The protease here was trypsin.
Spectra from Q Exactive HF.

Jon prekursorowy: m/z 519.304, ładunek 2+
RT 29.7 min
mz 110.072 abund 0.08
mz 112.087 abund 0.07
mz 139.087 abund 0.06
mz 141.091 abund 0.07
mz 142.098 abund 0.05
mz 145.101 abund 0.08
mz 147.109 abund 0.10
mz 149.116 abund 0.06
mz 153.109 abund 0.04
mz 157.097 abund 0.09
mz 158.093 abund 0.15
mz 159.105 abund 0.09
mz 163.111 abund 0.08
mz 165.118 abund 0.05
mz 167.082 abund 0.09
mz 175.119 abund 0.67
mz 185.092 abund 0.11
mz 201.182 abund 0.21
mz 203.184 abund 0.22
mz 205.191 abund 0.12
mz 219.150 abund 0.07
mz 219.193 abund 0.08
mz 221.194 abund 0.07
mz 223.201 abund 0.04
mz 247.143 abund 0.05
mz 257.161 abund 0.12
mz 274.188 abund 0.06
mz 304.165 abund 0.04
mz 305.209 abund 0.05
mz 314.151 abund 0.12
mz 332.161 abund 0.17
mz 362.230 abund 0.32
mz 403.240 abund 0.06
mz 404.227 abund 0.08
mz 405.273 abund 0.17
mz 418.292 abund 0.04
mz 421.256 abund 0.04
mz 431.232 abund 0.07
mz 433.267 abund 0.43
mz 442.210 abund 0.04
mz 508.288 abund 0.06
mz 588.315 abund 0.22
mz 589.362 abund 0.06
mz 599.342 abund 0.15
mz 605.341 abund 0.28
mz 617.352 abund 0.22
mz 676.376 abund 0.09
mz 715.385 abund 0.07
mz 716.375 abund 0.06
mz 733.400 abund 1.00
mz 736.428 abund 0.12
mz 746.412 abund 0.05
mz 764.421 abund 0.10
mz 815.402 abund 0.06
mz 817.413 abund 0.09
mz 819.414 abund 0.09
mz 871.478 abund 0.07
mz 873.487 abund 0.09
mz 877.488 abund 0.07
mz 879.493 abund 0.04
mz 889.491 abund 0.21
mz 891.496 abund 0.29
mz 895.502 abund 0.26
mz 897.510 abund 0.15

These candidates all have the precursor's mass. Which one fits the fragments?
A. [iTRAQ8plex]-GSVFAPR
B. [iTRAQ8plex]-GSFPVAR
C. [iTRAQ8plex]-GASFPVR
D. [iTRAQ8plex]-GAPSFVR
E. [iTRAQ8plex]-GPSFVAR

D; [iTRAQ8plex]-GAPSFVR. Match counts for b and y ions: 3 for A, 3 for B, 7 for C, 10 for D and 3 for E.

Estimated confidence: very strong
Peak labels:
175.12: y1
433.27: b2
362.23: b1
605.34: y5
588.32: y5-17
617.35: b4
405.27: a2
332.16: int PSF
599.34: b4-18
158.09: y1-17
736.43: a5
314.15: int PSF-18
257.16: y2-17
764.42: b5
676.38: y6
404.23: y3-17
431.23: int PSFV
112.09: R-17 immonium
589.36: a4
508.29: y4
274.19: y2
746.41: b5-18
421.26: y3